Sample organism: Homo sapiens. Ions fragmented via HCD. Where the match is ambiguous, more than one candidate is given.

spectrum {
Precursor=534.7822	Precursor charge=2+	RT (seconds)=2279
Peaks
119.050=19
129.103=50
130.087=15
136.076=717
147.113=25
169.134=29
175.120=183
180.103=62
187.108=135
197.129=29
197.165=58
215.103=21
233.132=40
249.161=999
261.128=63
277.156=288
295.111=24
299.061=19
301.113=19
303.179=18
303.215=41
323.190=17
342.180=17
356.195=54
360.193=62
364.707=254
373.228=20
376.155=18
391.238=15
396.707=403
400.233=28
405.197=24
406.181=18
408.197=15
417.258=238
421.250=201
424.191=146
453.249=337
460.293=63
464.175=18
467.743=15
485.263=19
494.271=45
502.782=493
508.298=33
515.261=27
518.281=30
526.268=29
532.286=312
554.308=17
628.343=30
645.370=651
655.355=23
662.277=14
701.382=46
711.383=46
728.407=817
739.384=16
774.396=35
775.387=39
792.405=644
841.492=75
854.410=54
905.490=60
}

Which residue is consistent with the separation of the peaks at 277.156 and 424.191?
It works out to 147.035, which fits methionine (M) with oxidation (residue mass 147.035).

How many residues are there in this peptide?
Peptide length = 8 residues.

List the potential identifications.
YLM(+15.99)LDNKR (near certain, 99%)

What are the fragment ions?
{"a2+": 249.161, "y6-CH4SO+": 728.407, "Y immonium": 136.076, "y5+": 645.370, "y6+": 792.405, "precursor-CH4SO++": 502.782, "y6++": 396.707, "y7++": 453.249, "y4+": 532.286, "b2+": 277.156, "y6-CH4SO++": 364.707, "y3+": 417.258, "y7-CH4SO++": 421.250, "y1+": 175.120, "b3+": 424.191, "y7-CH4SO+": 841.492, "int(LM(+15.99))": 261.128, "b3-CH4SO+": 360.193, "y7+": 905.490, "y2+": 303.215, "int(LM(+15.99)-CO)": 233.132, "y6-H2O+": 774.396, "y5-NH3+": 628.343, "precursor-NH3++": 526.268, "y3-NH3+": 400.233, "y4-NH3+": 515.261, "int(M(+15.99)LD)": 376.155, "b3-H2O+": 406.181, "y5++": 323.190}